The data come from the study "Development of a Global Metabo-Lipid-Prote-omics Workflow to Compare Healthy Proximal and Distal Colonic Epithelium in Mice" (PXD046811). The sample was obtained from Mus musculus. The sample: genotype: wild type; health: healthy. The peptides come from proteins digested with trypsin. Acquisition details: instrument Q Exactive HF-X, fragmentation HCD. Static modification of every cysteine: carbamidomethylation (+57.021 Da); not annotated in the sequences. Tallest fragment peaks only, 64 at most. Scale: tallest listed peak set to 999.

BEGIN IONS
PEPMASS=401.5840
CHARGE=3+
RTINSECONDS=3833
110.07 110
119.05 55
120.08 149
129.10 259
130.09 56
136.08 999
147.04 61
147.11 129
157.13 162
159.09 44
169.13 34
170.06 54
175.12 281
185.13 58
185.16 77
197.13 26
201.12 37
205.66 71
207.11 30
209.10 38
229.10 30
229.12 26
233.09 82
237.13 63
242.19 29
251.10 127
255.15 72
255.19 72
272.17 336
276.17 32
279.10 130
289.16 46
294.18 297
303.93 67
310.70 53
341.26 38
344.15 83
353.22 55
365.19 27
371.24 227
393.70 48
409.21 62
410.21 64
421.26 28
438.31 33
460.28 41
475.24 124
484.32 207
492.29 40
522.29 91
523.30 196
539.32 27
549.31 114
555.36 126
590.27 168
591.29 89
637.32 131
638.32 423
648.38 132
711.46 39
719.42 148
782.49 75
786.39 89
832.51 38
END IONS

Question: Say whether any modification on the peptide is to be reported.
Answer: No modification to report.

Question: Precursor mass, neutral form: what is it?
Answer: Neutral mass: 1201.730 Da; formula: (m/z − 1.00728) × 3.

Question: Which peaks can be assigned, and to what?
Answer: {"imm(H)": 110.07, "a2": 157.13, "y1": 175.12, "b2": 185.13, "y2-NH3": 255.15, "y2": 272.17, "int(VHAG)": 365.19, "y3": 371.24, "b4": 421.26, "y9^2": 460.28, "y4": 484.32, "b5": 492.29, "b6": 549.31, "y5": 555.36, "b7": 648.38, "y7": 711.46, "b8": 719.42, "y8": 782.49, "b9": 832.51}

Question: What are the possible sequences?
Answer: ALVHAGVALVPR 99%

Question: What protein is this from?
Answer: Serine/threonine-protein kinase/endoribonuclease IRE2 (Ern2, Q9Z2E3), residues 301 to 312.

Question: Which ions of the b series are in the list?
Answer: b2, b4, b5, b6, b7, b8 and b9.

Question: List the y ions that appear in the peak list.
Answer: y1, y2, y3, y4, y5, y7, y8 and y9.

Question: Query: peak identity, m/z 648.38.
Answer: That peak, m/z 648.38, is b7: the first 7 residues (ALVHAGV), charge 1+.